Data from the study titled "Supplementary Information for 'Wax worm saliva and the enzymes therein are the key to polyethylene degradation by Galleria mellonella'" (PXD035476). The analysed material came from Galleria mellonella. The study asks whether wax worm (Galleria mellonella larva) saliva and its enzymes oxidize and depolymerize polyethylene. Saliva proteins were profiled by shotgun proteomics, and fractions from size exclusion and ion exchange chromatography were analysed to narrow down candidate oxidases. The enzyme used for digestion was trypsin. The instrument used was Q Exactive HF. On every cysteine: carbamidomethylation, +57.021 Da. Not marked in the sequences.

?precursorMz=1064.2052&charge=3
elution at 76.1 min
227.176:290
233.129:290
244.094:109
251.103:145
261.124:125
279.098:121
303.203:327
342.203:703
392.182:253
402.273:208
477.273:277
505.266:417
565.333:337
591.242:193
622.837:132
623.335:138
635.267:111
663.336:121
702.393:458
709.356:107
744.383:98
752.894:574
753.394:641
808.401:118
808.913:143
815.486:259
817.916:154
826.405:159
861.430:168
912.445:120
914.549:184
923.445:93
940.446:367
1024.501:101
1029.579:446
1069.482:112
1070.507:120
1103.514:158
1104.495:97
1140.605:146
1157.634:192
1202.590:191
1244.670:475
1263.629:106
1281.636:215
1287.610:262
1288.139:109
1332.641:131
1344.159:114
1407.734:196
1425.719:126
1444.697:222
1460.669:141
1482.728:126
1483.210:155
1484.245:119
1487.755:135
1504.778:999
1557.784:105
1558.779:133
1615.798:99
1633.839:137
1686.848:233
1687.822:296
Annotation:
- 303.203: y3
- 402.273: y4
- 565.333: y5
- 702.393: y6
- 815.486: y7
- 914.549: y8
- 1029.579: y9
- 1157.634: y10
- 1244.670: y11
- 622.837: y11++
- 1407.734: y12
- 1504.778: y13
- 752.894: y13++
- 1633.839: y14
- 1482.728: y24++
- 227.176: b2
- 342.203: b3
- 505.266: b4
- 861.430: b7
- 1024.501: b8
- 1281.636: b10
- 1444.697: b11
- 1557.784: b12
- 1686.848: b13
- 1140.605: y10-NH3
- 1487.755: y13-NH3
- 744.383: y13-NH3++
- 1615.798: y14-H2O
- 808.401: y14-H2O++
- 808.913: y14-NH3++
- 1263.629: b10-H2O
- 477.273: a4
- 233.129: internal-PY-CO
- 244.094: internal-NE
- 251.103: internal-YS
- 261.124: internal-PY
- 279.098: internal-DY
- 392.182: internal-LDY
- 591.242: internal-PYSQD
- 623.335: y11++ isotope
- 753.394: y13++ isotope
- 1558.779: b12 isotope
Top candidate: ILDYINEYKEYLEPYSQDVLHYVGVK
Reliability: 99%
PTMs: none; Monoisotopic mass: 3189.5910 Da; Mass error: +0.9 ppm; Matched intensity: 76%; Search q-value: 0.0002; Organism: Galleria mellonella; Measured neutral mass: 3189.594 Da